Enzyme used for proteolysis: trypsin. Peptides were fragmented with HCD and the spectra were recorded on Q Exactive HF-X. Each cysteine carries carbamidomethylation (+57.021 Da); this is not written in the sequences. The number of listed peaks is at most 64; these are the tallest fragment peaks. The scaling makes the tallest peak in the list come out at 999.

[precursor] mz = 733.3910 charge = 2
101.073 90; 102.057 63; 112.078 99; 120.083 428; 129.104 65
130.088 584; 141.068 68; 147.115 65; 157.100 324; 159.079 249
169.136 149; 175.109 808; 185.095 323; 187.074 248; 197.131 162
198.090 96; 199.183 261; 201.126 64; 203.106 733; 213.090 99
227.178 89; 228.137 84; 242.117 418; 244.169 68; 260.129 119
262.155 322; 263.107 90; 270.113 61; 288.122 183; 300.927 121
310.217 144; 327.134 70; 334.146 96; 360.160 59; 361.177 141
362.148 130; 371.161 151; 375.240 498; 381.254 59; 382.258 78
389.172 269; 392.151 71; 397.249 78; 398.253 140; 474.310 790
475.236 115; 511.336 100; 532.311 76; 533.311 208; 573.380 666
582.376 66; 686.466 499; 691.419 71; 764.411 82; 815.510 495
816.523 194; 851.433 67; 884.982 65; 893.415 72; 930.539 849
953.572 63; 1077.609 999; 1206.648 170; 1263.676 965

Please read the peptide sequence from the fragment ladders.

The precursor is at m/z 733.3910, its charge is 2+, and its neutral mass is 1464.767 Da.

The y-ion series, read from the C-terminus, with a start of 19.018 (water plus a proton):
y2 262.155: +243.137 = possibly D + K, or R + S
y3 375.240: +113.085 = L/I
y4 474.310: +99.070 = V
y5 573.380: +99.070 = V
y6 686.466: +113.086 = L/I
y7 815.510: +129.044 = E
y8 930.539: +115.029 = D
y9 1077.609: +147.070 = F
y10 1206.648: +129.039 = E
y11 1263.676: +57.028 = G
Subtracting the last y ion from MH+: 202.10 = maybe T + T

b series, reading in from the N-terminus, initial value a proton (1.007):
b2 203.106: +202.099 = maybe T + T
b3 260.129: +57.023 = G
b4 389.172: +129.043 = E

Partial sequence: [gap 202.099]GEFDELVVL[gap 243.137]. L = Leu or Ile.

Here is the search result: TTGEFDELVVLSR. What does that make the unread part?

TT weighs 202.095, for the gap of 202.099.
SR weighs 243.133, for the gap of 243.137.
The whole peptide comes to 1464.746 Da, against 1464.767 measured.

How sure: 99%
Ion assignments:
262.16	y2+
375.24	y3+
474.31	y4+
573.38	y5+
686.47	y6+
815.51	y7+
930.54	y8+
1077.61	y9+
1206.65	y10+
1263.68	y11+
203.11	b2+
260.13	b3+
389.17	b4+
185.10	b2-H2O+
242.12	b3-H2O+
371.16	b4-H2O+
175.11	a2+
361.18	a4+
141.07	internal-TG-H2O
159.08	internal-TG
187.07	internal-GE
201.13	internal-LS
263.11	internal-FD
270.11	internal-TGE-H2O
288.12	internal-TGE
334.15	internal-GEF
392.15	internal-EFD
102.06	imm. E
120.08	imm. F